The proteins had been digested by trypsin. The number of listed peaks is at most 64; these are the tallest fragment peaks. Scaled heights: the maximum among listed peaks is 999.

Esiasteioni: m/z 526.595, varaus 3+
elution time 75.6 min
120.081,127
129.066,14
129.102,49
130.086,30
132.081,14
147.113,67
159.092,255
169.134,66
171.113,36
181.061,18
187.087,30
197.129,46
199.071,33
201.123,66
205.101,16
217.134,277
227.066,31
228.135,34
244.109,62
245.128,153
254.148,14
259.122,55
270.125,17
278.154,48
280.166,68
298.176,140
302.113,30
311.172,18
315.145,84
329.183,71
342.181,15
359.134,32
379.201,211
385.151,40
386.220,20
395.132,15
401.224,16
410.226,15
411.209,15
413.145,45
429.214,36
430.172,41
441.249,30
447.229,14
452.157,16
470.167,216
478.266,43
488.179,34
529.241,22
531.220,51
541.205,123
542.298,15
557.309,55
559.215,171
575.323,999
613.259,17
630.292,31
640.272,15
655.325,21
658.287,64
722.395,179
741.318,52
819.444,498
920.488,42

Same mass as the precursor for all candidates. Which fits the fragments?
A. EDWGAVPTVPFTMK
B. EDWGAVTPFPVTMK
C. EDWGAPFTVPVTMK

Choice B, EDWGAVTPFPVTMK. Count the b and y ions that match: 8 for A, 12 for B and 7 for C.

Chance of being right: 99%
Explained peaks:
- F immonium, 120.081
- int. GA, 129.066
- y1-H2O, 129.102
- y1-NH3, 130.086
- y1, 147.113
- W immonium, 159.092
- int. PV-CO, 169.134
- int. AV, 171.113
- int. PV, 197.129
- int. VT, 201.123
- int. PF-CO, 217.134
- b2-H2O, 227.066
- int. GAV, 228.135
- int. WG, 244.109
- int. PF, 245.128
- y2, 278.154
- int. VTP-H2O, 280.166
- int. VTP, 298.176
- int. DW, 302.113
- int. WGA, 315.145
- int. GAVT, 329.183
- int. PFP, 342.181
- int. DWG, 359.134
- y3, 379.201
- y7-H2O²⁺, 401.224
- y7²⁺, 410.226
- b3-H2O, 413.145
- int. DWGA, 430.172
- int. PFPV, 441.249
- b4-H2O, 470.167
- y4, 478.266
- b4, 488.179
- a5, 531.220
- b5-H2O, 541.205
- int. PFPVT, 542.298
- y5-H2O, 557.309
- b5, 559.215
- y5, 575.323
- a6, 630.292
- b6-H2O, 640.272
- b6, 658.287
- y6, 722.395
- b7-H2O, 741.318
- y7, 819.444
- y8, 920.488